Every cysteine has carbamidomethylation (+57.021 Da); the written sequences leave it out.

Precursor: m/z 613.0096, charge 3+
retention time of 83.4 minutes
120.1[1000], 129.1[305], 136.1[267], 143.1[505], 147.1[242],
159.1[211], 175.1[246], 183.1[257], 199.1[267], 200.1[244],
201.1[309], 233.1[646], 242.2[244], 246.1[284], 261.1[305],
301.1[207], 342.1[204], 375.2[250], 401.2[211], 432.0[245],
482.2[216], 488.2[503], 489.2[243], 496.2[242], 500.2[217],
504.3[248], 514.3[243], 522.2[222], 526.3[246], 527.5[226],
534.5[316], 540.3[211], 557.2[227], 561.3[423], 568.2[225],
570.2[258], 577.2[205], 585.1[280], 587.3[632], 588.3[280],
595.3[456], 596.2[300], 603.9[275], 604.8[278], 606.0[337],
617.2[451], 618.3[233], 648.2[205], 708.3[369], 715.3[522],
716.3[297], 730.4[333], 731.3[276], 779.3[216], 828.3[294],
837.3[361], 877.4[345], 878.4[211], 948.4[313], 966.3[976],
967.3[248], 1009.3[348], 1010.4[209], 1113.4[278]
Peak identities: 175.1 y1, 246.1 y2, 375.2 y3, 488.2 y4, 587.3 y5, 715.3 y6, 828.3 y7, 708.3 y13++, 522.2 b5, 779.3 b8, 1009.3 b10, 504.3 b5-H2O, 561.3 b6-H2O, 648.2 b7-H2O, 496.2 b10-H2O++, 183.1 a2, 588.3 y5 isotope, 716.3 y6 isotope, 1010.4 b10 isotope
Suggested sequence: LPPDVGSLTELQVLEAR, probability 0.99
Modified residues: none
Molecular formula: C81H137N21O27
Theoretical neutral mass: 1835.9993 Da
Precursor mass error: +4.2 ppm
Protein match: PDZ domain-containing protein (A0A913YDQ7)
Position in protein: 143-159
Neutral mass: 1836.007 Da

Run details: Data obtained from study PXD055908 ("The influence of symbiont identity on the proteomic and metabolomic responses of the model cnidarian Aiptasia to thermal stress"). Organism: Exaiptasia diaphana. Conditions of this sample: material: host tissue fraction (symbionts removed). The digestion used trypsin. MS/MS on Orbitrap Fusion Lumos, fragmentation by HCD. Fragment tolerance: 0.5 m/z.